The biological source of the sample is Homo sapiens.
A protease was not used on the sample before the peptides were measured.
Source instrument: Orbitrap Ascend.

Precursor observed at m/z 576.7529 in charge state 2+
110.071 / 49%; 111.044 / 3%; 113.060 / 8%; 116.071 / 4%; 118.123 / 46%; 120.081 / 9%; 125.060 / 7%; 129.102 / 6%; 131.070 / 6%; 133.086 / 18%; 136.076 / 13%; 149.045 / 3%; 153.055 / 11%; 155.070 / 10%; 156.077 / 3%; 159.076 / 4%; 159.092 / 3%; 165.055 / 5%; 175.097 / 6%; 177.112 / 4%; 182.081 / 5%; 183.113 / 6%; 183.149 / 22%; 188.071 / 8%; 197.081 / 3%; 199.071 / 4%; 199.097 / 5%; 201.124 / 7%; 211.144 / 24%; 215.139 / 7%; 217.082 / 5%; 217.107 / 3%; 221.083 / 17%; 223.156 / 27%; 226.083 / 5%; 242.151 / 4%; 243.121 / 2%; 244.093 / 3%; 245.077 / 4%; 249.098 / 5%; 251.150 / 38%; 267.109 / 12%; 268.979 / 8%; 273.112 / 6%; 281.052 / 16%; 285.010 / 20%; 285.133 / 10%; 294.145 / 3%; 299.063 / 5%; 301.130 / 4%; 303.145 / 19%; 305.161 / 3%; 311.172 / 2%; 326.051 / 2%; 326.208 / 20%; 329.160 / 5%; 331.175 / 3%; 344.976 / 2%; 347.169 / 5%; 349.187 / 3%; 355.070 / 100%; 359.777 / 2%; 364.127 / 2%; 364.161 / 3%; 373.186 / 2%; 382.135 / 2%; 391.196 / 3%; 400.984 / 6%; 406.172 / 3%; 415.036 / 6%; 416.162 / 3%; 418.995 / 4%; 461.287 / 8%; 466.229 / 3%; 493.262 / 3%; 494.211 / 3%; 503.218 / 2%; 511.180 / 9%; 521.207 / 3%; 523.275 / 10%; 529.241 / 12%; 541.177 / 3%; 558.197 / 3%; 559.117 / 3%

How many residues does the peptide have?
9 residues long.

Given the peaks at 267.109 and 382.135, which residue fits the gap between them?
The separation is 115.026, consistent with aspartate (D) at residue mass 115.027.

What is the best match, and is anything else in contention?
1) HEDELPEHF (prob. 95%)

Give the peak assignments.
[(303.145, "y2"), (529.241, "y4"), (267.109, "b2"), (382.135, "b3"), (511.180, "b4"), (494.211, "b8++"), (285.133, "y2-H2O"), (249.098, "b2-H2O"), (364.127, "b3-H2O"), (110.071, "Imm-H"), (120.081, "Imm-F")]

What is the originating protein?
Lysine-specific demethylase PHF2 (PHF2, O75151), residues 418 to 426.

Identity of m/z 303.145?
Peak m/z 303.145 -> y2: the last 2 residues (HF), charge 1+.

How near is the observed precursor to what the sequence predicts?
The calculated value is m/z 576.7515, and the resulting error is +2.5 ppm.

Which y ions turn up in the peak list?
y2 and y4.